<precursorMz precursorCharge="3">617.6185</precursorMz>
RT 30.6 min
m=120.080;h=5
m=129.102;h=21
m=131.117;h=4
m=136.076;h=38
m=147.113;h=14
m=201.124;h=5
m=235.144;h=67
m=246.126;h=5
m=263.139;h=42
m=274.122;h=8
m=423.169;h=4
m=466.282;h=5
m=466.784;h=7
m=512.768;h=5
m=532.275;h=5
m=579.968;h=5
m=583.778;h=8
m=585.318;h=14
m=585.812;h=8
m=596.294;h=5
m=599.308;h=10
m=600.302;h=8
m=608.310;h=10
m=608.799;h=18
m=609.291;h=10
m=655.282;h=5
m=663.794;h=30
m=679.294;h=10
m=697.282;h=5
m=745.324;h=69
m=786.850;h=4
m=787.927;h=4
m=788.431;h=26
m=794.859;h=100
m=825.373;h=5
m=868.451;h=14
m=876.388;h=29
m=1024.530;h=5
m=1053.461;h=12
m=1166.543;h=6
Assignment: VYVYC[+57.0215]INNKMC[+57.0215]C[+57.0215]VK, high, 99%
Modifications: carbamidomethylation on C5, carbamidomethylation on C11 and carbamidomethylation on C12
Formula: C79H127N21O22S4
Error: -0.6 ppm
Bonds covered: 9 of 13
Order not shown by the fragments: M10-V13
Peak identities:
- 129.102: y1-H2O
- 136.076: Imm-Y
- 147.113: y1
- 235.144: a2
- 246.126: C[+57.0215]I-CO internal
- 263.139: b2
- 274.122: C[+57.0215]I internal
- 423.169: VYC[+57.0215] internal
- 583.778: y9++
- 655.282: y10-NH3++
- 663.794: y10++
- 697.282: y5
- 745.324: y11++
- 794.859: y12++
- 825.373: y6
- 876.388: y13++
- 1053.461: y8
- 1166.543: y9

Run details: Recorded for this sample: run type: standard. Fragmentation by HCD. No biological sample was used; the peptides were synthesised.